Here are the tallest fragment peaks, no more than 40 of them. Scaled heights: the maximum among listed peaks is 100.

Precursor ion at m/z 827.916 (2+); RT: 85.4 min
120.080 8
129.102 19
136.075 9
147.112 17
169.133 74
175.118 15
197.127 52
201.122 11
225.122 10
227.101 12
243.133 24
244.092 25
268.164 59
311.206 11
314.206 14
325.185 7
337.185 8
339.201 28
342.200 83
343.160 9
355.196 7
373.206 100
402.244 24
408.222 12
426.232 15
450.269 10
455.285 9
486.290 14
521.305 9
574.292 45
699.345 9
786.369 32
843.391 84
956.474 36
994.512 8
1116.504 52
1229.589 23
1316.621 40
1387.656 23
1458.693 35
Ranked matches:
  PVAASLC(cam)IGPDGDLNR - confident
Mods: carbamidomethylation on C7
Chemical formula: C69H115N21O24S
Monoisotopic mass: 1653.8145 Da
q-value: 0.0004
Interpreted peaks:
- y1, 175.118
- y3, 402.244
- y5, 574.292
- y7, 786.369
- y8, 843.391
- y9, 956.474
- y10, 1116.504
- y11, 1229.589
- y12, 1316.621
- y13, 1387.656
- y14, 1458.693
- b2, 197.127
- b3, 268.164
- b4, 339.201
- b5, 426.232
- b7, 699.345
- b5-H2O, 408.222
- b6-H2O, 521.305
- a2, 169.133
- a4, 311.206
- int. SL, 201.122
- int. DLN, 343.160

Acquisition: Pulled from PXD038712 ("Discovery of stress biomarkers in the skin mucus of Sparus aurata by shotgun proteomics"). Sampled organism(s): Sparus aurata. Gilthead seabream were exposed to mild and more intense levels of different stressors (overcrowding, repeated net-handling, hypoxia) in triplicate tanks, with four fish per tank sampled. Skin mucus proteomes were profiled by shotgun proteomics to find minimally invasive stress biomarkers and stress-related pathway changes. Experimental condition: material: skin mucus; treatment: hypoxia. For digestion, trypsin was used. The mass spectrometer was Q Exactive.